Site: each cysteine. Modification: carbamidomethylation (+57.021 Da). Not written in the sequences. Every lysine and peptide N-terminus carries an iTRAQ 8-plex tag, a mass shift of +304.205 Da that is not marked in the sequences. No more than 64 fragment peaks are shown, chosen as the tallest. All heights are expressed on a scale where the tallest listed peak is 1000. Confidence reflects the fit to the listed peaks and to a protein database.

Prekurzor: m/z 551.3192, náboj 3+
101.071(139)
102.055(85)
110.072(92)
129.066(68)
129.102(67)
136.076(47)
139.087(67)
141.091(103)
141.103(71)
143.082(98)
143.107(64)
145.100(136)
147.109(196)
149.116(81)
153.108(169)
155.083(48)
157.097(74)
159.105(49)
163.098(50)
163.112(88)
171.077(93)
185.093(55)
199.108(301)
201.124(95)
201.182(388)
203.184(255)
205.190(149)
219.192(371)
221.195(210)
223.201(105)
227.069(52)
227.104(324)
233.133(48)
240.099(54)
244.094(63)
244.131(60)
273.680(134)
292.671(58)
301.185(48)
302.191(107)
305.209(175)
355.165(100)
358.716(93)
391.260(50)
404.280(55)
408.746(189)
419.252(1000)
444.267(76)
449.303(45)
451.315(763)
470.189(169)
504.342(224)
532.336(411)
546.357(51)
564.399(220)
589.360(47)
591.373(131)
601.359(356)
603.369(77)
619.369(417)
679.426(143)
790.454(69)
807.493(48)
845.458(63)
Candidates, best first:
1. NLSPEQDIK, 0.99
Calculated mass: 1650.9402 Da | Error: -2.7 ppm | Share of listed intensity explained: 47% | Bonds covered: 7 of 8 | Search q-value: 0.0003
Peak identities: imm. Q at 101.071, imm. E at 102.055, int LS at 201.124, intact tag at 305.209, a1 at 391.260, b1 at 419.252, y1 at 451.315, int PEQD at 470.189, a2 at 504.342, b2 at 532.336, y2 at 564.399, a3 at 591.373, b3-H2O at 601.359, b3 at 619.369, y3 at 679.426, y4-NH3 at 790.454, y4 at 807.493, b5 at 845.458

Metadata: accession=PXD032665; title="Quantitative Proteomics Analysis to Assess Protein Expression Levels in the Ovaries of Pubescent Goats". Species sampled: Capra hircus. Digestion enzyme: trypsin. Instrument for these spectra: Q Exactive HF.